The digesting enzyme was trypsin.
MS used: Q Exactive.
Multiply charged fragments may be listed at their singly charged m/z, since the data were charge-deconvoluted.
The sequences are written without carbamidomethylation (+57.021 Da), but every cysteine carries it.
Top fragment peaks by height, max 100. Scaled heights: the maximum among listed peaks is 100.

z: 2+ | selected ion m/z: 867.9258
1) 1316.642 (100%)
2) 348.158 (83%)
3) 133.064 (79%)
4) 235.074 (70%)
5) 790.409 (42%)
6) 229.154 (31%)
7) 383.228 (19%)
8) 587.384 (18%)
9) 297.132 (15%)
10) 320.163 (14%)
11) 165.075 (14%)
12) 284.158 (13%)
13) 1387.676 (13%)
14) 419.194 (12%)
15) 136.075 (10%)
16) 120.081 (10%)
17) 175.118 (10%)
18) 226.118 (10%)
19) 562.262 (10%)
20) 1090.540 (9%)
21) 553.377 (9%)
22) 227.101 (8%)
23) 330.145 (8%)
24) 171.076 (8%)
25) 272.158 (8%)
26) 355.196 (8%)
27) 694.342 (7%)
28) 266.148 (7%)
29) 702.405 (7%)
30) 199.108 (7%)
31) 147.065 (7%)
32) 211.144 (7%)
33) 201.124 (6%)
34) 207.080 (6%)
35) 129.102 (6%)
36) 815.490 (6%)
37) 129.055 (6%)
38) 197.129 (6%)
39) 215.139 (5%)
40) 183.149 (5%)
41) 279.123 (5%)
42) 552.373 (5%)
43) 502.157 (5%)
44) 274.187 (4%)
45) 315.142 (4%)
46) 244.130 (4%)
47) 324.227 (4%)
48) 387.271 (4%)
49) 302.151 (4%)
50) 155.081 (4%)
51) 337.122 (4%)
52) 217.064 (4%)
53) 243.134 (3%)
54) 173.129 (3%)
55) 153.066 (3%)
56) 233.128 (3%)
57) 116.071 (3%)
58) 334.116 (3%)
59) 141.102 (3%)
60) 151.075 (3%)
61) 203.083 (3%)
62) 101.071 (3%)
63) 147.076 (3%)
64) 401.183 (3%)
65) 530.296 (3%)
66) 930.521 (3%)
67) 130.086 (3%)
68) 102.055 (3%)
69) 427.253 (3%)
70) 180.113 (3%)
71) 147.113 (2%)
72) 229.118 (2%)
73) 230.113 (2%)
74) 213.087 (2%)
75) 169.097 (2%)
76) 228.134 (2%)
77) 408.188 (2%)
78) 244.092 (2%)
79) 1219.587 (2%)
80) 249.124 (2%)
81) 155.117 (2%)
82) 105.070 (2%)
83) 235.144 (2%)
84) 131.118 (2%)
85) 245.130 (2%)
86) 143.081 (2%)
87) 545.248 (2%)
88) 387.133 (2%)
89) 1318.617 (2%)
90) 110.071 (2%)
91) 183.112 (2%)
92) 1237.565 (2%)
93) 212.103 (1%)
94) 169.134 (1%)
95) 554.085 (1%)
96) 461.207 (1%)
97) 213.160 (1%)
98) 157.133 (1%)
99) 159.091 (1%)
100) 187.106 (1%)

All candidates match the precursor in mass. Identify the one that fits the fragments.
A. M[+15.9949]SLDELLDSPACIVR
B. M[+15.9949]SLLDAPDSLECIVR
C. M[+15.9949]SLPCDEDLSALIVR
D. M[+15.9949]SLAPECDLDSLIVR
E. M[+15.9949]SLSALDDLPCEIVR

Option D: M[+15.9949]SLAPECDLDSLIVR.

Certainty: high, 99%
Peak annotations: y1 175.118 | y2 274.187 | y3 387.271 | y5 587.384 | y6 702.405 | y7 815.490 | y8 930.521 | y9 1090.540 | y10 1219.587 | y11 1316.642 | y12 1387.676 | y12++ 694.342 | b2 235.074 | b3 348.158 | b4 419.194 | b2-CH4SO 171.076 | b2-H2O 217.064 | b3-CH4SO 284.158 | b3-H2O 330.145 | b4-CH4SO 355.196 | b4-H2O 401.183 | a2 207.080 | a3 320.163 | int. AP-CO 141.102 | int. AP 169.097 | int. SL-CO 173.129 | int. SL-H2O 183.112 | int. PE-CO 199.108 | int. SL 201.124 | int. IV 213.160 | int. PE 227.101 | int. DL 229.118 | int. SLA 272.158 | int. PEC 387.133 | int. PECD 502.157 | imm E 102.055